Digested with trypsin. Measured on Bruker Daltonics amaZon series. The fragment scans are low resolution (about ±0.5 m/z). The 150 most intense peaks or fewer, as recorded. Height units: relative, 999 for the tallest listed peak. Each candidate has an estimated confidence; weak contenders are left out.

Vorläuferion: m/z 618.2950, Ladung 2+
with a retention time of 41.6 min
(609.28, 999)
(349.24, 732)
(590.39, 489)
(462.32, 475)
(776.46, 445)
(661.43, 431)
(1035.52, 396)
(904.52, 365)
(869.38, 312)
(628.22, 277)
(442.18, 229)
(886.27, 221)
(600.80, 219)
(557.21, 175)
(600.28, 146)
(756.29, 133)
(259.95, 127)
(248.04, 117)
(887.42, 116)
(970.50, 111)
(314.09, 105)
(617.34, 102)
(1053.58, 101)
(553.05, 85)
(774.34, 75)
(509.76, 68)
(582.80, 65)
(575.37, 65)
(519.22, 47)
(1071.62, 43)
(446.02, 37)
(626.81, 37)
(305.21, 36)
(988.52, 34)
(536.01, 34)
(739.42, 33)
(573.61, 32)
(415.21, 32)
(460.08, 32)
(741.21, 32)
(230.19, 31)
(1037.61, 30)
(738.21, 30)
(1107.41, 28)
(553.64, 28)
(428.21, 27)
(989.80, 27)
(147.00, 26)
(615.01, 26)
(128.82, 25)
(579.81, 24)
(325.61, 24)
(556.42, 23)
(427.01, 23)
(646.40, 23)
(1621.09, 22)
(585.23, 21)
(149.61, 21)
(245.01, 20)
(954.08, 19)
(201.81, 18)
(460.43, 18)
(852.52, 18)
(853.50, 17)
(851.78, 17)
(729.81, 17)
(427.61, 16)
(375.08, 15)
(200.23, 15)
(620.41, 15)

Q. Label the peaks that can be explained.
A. y(1) +K = 147.00, y(2) +T = 248.04, y(3) +T = 349.24, y(4) +I = 462.32, y(5) +Q = 590.39, y(6) +A = 661.43, y(7) +D = 776.46, y(8) +Q = 904.52, y(9) +M = 1035.52, b(4) = 460.08, b(5) +D = 575.37, b(6) +A = 646.40, b(7) +Q = 774.34, b(9) +IT = 988.52, y(2)-H2O = 230.19, b(3)-H2O = 314.09, b(4)-H2O = 442.18, b(5)-H2O = 557.21, b(6)-H2O = 628.22, b(7)-H2O = 756.29, b(8)-H2O = 869.38, b(9)-H2O = 970.50, b(10)-H2O = 1071.62, parent-H2O²⁺ = 609.28

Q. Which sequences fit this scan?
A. {"EAMQDAQITTK": 0.99}